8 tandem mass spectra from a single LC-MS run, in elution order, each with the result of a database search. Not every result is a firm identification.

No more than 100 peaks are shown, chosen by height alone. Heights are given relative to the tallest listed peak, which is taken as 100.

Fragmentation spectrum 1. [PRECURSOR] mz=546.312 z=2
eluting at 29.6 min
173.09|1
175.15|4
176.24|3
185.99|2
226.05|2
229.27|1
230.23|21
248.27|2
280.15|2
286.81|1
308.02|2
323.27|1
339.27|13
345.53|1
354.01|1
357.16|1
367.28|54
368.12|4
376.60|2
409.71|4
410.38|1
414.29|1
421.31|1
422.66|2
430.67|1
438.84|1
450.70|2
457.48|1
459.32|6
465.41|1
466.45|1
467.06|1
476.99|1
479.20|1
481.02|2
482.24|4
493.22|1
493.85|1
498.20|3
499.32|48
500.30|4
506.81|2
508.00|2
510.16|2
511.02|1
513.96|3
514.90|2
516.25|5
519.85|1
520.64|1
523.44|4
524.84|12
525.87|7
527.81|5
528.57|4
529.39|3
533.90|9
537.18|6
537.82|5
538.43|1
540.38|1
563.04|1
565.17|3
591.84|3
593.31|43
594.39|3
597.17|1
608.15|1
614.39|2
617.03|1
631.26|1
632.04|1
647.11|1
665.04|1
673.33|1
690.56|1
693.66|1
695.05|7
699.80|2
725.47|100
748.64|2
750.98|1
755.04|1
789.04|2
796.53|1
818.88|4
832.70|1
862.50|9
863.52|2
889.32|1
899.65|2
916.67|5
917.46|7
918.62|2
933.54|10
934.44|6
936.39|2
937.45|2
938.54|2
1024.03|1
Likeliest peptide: no reliable match

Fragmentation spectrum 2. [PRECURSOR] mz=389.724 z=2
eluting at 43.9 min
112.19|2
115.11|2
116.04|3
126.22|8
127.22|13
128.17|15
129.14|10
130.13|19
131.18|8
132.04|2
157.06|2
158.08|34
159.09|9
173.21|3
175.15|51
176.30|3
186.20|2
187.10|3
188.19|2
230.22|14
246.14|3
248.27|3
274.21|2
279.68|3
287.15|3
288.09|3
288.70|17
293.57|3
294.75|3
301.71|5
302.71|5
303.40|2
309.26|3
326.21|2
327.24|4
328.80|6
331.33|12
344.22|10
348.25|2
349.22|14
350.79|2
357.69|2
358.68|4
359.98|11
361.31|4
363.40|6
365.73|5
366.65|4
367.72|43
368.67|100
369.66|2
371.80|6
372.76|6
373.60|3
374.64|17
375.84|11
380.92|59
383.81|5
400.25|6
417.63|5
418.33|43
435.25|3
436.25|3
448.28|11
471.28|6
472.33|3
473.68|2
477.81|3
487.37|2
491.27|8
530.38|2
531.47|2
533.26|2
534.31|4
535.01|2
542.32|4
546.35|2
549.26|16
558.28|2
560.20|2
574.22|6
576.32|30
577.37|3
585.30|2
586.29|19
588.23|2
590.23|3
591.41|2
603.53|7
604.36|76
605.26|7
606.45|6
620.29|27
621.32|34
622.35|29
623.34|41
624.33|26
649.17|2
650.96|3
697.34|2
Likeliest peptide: unassigned

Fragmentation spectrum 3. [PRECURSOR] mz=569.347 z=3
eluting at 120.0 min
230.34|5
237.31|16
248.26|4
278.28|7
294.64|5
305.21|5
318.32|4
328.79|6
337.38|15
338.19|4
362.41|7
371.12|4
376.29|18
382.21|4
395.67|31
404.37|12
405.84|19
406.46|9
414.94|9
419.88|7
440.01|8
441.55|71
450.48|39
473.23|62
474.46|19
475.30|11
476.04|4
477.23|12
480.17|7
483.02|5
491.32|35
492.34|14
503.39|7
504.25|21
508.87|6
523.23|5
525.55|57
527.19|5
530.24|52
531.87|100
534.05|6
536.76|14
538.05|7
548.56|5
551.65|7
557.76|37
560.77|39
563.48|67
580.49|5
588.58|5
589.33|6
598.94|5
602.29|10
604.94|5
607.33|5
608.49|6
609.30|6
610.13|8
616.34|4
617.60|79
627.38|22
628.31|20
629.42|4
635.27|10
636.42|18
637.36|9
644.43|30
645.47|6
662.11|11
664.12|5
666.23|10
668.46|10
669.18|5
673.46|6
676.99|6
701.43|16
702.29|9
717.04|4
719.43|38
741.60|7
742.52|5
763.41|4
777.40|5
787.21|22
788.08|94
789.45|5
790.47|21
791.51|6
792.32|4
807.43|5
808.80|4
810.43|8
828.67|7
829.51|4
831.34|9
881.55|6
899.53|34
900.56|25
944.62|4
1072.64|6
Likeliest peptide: (+229.16)-ILATLSAYNGPK(+229.16)
Estimated probability: 0.99
Also possible: none in contention
Modifications: a TMT 6/10/11-plex tag on the N-terminus and a TMT 6/10/11-plex tag on K12
Calculated mass: 1705.0180 Da
Bonds covered: 6 of 11
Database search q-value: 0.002
Order not shown by the fragments: I1-S6
What each peak is:
m/z 237.31: y2²⁺
m/z 376.29: y1
m/z 404.37: y5²⁺
m/z 405.84: b6-H2O²⁺
m/z 414.94: b6²⁺
m/z 440.01: y6²⁺
m/z 450.48: b7²⁺
m/z 473.23: y2
m/z 530.24: y3
m/z 531.87: b8²⁺
m/z 563.48: parent-H2O³⁺
m/z 617.60: b10²⁺
m/z 627.38: y4-NH3
m/z 644.43: y4
m/z 645.47: y4 M+1
m/z 666.23: b11²⁺
m/z 807.43: y5
m/z 810.43: b6-H2O
m/z 881.55: b7-H2O
m/z 899.53: b7
m/z 900.56: b7 M+1

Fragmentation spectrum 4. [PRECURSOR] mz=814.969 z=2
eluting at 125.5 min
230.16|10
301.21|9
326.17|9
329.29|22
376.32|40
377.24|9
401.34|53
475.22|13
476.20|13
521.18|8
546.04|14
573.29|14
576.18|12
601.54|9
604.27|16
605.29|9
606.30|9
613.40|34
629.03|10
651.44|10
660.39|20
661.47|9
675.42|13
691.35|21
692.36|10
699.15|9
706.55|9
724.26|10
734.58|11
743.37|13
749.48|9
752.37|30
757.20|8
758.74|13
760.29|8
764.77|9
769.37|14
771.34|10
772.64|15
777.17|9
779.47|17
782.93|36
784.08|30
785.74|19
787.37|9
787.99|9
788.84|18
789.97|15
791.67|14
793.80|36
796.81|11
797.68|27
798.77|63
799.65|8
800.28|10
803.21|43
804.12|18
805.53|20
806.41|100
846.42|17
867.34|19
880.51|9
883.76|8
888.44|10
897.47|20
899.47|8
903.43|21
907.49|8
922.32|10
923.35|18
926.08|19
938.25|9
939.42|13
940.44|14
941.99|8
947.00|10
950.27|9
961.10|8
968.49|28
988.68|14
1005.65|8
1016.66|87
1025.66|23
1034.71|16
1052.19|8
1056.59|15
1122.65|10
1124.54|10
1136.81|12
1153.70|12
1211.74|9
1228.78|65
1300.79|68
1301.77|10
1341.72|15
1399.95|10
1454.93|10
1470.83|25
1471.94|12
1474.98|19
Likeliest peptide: (+229.16)-VFQQNGLPDILR
Estimated probability: 0.99
Also possible: none in contention
Modifications: a TMT 6/10/11-plex tag on the N-terminus
Calculated mass: 1627.9249 Da
Bonds covered: 9 of 11
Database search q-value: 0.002
Order not shown by the fragments: G6-L7, P8-D9
What each peak is:
m/z 301.21: a1
m/z 329.29: b1
m/z 401.34: y3
m/z 604.27: b3
m/z 613.40: y5
m/z 806.41: parent-H2O²⁺
m/z 846.42: b5
m/z 880.51: y8-NH3
m/z 897.47: y8
m/z 1016.66: b7
m/z 1025.66: y9
m/z 1153.70: y10
m/z 1228.78: b9
m/z 1300.79: y11
m/z 1301.77: y11 M+1
m/z 1341.72: b10
m/z 1454.93: b11

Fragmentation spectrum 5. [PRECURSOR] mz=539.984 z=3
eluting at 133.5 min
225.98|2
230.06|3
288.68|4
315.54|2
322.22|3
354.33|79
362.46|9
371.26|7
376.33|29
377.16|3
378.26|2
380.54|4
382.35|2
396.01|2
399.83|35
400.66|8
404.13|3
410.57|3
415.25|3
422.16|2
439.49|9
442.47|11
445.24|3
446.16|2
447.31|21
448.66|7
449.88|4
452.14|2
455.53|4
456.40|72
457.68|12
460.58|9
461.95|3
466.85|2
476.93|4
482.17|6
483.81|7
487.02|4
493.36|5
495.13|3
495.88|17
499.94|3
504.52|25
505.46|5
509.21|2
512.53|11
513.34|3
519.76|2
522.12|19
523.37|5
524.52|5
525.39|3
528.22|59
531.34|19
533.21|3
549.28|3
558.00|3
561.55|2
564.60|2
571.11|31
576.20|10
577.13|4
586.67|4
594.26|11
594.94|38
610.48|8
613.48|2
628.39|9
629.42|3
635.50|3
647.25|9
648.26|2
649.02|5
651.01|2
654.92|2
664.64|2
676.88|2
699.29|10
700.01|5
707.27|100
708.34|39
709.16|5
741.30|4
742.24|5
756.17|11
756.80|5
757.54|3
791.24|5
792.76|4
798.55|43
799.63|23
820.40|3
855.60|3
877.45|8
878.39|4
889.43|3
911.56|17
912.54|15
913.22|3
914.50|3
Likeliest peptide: (+229.16)-VLVSIGLPQC(+57.02)FR
Estimated probability: 0.95
Also possible: none in contention
Modifications: a TMT 6/10/11-plex tag on the N-terminus and carbamidomethylation on C10
Calculated mass: 1616.9275 Da
Bonds covered: 7 of 11
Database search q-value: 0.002
Order not shown by the fragments: V1-L2, V3-S4, P8-Q9, F11-R12
What each peak is:
m/z 322.22: y2
m/z 354.33: y5²⁺
m/z 399.83: b6²⁺
m/z 439.49: y7²⁺
m/z 442.47: b2
m/z 447.31: b7-H2O²⁺
m/z 456.40: b7²⁺
m/z 482.17: y3
m/z 495.88: y8²⁺ or b8-H2O²⁺
m/z 610.48: b4-H2O or y4
m/z 628.39: b4
m/z 629.42: b4 M+1
m/z 707.27: y5
m/z 708.34: y5 M+1
m/z 798.55: b6
m/z 799.63: b6 M+1
m/z 820.40: y6
m/z 877.45: y7
m/z 878.39: y7 M+1
m/z 911.56: b7

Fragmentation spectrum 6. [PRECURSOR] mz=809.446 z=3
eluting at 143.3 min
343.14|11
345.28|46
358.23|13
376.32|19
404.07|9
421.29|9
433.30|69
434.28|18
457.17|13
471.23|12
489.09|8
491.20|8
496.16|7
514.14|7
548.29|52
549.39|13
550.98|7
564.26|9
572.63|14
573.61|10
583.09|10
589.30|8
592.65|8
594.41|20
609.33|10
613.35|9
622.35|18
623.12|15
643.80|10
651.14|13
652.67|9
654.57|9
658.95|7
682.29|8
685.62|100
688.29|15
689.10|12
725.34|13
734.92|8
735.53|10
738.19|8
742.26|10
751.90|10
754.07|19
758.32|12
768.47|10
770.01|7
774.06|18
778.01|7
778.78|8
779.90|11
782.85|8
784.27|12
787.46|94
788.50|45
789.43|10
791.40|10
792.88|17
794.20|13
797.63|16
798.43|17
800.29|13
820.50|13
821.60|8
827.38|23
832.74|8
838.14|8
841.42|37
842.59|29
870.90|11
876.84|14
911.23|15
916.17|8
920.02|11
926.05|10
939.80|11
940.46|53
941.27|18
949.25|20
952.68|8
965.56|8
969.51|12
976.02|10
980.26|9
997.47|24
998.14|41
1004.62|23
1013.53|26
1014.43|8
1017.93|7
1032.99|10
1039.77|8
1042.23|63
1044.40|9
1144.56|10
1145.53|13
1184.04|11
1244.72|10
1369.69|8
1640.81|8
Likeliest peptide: no reliable match

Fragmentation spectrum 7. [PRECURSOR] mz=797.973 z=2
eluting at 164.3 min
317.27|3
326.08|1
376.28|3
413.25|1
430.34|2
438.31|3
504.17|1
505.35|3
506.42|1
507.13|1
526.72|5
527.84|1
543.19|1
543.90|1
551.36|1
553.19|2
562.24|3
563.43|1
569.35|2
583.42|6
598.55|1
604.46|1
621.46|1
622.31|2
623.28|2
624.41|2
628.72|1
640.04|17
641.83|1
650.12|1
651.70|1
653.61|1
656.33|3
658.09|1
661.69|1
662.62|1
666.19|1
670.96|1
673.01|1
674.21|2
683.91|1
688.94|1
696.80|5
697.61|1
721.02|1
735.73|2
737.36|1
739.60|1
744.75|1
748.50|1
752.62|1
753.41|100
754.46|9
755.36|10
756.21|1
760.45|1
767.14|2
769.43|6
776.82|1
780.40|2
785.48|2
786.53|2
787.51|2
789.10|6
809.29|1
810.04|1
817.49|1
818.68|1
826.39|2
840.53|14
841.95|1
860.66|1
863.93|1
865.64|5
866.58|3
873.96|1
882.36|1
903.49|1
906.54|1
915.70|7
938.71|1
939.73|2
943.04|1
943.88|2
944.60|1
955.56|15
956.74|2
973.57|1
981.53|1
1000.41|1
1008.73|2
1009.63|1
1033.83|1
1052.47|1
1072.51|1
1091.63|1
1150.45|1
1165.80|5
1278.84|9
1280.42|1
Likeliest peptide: not identified

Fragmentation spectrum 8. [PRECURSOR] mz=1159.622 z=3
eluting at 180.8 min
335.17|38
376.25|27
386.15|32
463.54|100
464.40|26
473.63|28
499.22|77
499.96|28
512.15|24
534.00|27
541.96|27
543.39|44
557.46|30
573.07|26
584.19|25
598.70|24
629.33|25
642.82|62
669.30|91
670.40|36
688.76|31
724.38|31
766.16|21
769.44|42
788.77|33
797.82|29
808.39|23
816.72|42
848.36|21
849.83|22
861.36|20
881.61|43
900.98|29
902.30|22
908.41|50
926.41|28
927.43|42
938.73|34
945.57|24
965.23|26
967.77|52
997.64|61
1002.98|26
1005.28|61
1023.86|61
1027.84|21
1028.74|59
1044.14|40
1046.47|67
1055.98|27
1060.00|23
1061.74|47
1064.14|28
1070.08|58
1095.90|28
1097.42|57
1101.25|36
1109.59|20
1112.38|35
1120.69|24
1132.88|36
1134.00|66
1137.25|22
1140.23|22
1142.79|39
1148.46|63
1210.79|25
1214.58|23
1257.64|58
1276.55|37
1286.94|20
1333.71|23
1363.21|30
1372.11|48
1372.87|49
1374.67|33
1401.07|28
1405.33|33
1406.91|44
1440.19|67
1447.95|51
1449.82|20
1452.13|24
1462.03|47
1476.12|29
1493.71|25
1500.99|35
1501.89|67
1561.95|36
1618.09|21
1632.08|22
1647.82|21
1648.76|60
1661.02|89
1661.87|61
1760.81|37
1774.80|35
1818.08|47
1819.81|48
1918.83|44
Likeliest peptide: no confident match

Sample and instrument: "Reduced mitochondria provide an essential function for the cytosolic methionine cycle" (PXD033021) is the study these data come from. Sample: Paratrimastix pyriformis. The sample: material: cells; tmt channels: differential centrifugation subcellular fractions (LOPIT). Proteolytic enzyme: trypsin. The spectra come from Orbitrap Fusion, and fragmentation was by CID. The fragment scans are low resolution (about ±0.5 m/z).